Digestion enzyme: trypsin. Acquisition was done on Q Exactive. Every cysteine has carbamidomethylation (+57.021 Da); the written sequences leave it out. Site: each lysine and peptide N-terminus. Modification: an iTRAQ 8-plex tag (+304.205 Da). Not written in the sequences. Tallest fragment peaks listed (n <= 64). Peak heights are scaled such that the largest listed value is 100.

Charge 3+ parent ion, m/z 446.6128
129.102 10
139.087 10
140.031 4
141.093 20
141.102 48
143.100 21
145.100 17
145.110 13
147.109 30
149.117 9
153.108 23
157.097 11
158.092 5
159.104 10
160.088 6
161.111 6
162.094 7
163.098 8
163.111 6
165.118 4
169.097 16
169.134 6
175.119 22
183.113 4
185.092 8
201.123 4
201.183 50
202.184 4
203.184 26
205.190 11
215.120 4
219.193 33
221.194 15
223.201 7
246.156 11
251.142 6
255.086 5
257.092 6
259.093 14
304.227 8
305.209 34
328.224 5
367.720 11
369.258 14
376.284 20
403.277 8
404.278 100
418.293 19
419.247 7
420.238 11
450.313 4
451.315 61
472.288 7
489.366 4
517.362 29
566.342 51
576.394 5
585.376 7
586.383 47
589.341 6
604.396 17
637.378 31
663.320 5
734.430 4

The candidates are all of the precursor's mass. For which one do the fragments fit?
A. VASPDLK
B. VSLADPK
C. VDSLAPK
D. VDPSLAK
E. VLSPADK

Select E (VLSPADK). Tally of matched b and y ions: 2 for A, 5 for B, 2 for C, 2 for D and 8 for E.

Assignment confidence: 0.99
Ion assignments: 451.315 -> y1, 566.342 -> y2, 637.378 -> y3, 734.430 -> y4, 367.720 -> y4++, 404.278 -> b1, 517.362 -> b2, 604.396 -> b3, 586.383 -> b3-H2O, 376.284 -> a1, 489.366 -> a2, 576.394 -> a3, 305.209 -> intact tag